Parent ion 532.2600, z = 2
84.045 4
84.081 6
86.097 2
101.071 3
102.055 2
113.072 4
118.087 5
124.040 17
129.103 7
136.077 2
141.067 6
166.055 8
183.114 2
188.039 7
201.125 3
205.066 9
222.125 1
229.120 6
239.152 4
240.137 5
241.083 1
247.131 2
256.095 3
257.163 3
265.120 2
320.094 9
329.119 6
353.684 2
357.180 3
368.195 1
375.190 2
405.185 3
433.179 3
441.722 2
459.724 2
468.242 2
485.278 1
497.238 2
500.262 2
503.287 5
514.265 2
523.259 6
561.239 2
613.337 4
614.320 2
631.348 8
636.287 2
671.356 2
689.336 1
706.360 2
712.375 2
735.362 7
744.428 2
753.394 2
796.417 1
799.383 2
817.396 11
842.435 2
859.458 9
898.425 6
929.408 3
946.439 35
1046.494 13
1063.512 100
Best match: GM(+15.99)DIQKQEV
Est. probability: 99%
Molecular formula: C43H74N12O17S | Monoisotopic mass: 1062.5016 Da | Matched intensity: 70% | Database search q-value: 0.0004 | Source protein: 26S proteasome regulatory subunit 6B (PSMC4, P43686) | Residues: 169-177 | Organism: Homo sapiens | Residues whose order the peaks leave open: G1-M2
Assignments:
84.045 4 E-H2O immonium
84.081 6 K-NH3 immonium
86.097 2 L/I immonium
101.071 3 Q immonium
102.055 2 E immonium
113.072 4 unknown
118.087 5 y1
124.040 17 unknown
129.103 7 unknown
136.077 2 unknown
141.067 6 b2-CH4SO
166.055 8 unknown
183.114 2 unknown
188.039 7 unknown
201.125 3 unknown
205.066 9 b2
222.125 1 unknown
229.120 6 y2-H2O
239.152 4 unknown
240.137 5 unknown
241.083 1 unknown
247.131 2 y2
256.095 3 b3-CH4SO
257.163 3 unknown
265.120 2 unknown
320.094 9 b3
329.119 6 unknown
353.684 2 unknown
357.180 3 y3-H2O
368.195 1 unknown
375.190 2 y3
405.185 3 a4
433.179 3 b4
441.722 2 unknown
459.724 2 unknown
468.242 2 unknown
485.278 1 y4-H2O
497.238 2 b5-CH4SO
500.262 2 prec-CH4SO^2
503.287 5 y4
514.265 2 QKQE internal
523.259 6 prec-H2O^2
561.239 2 b5
613.337 4 y5-H2O
614.320 2 y5-NH3
631.348 8 y5
636.287 2 unknown
671.356 2 unknown
689.336 1 b6
706.360 2 unknown
712.375 2 unknown
735.362 7 unknown
744.428 2 y6
753.394 2 b7-CH4SO
796.417 1 unknown
799.383 2 b7-H2O
817.396 11 b7
842.435 2 y7-NH3
859.458 9 y7
898.425 6 unknown
929.408 3 b8-NH3
946.439 35 b8
1046.494 13 unknown
1063.512 100 prec

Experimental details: Species: Homo sapiens. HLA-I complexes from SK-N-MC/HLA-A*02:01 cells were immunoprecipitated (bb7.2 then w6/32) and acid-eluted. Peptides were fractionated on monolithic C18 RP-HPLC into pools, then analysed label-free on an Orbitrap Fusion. Experimental condition: run type: fraction series; strain: SK-N-MC expressing HLA-A*02:01; material: cells; health: Ewing sarcoma; treatment: untreated; extract: HLA class I peptides (bb7.2 immunoprecipitation); fraction: 2. The peptides were measured without protease digestion. Measurements were performed with Orbitrap Fusion as the instrument.